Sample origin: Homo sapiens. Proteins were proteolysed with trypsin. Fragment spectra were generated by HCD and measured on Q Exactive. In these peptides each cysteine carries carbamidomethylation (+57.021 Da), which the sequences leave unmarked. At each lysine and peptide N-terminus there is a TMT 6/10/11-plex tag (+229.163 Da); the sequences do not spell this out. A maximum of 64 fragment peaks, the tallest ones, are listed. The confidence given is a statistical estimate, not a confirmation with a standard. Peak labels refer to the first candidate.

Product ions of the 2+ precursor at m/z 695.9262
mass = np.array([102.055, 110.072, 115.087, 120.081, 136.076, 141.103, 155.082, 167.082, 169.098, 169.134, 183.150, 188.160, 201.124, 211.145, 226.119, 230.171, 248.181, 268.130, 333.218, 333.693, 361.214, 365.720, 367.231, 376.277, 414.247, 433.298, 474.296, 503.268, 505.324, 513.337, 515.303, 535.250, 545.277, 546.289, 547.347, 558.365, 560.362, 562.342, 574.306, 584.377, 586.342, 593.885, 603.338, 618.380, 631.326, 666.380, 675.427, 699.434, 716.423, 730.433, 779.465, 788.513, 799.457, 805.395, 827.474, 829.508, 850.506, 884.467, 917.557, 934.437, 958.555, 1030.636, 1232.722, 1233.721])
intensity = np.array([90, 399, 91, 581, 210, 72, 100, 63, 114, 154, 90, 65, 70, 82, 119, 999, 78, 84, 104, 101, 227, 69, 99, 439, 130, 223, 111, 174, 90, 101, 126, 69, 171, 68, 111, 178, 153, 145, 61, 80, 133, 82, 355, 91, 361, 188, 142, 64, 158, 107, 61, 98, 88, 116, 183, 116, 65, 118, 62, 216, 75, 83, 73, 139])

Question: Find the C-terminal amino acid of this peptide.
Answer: It is lysine (K).

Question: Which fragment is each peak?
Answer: y1 +K 376.28, y2 +G 433.30, y3 +E 562.34, y4 +L 675.43, y5 +I 788.51, y6 +E 917.56, y7 +L 1030.64, b1 +M 361.21, b2 +L 474.30, b3 +E 603.34, b4 +I 716.42, b5 +L 829.51, b6 +E 958.56, a1 333.22, imm E 102.06, cleaved tag 230.17

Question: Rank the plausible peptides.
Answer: MLEILEGK
Conf.: confident
Also possible: nothing close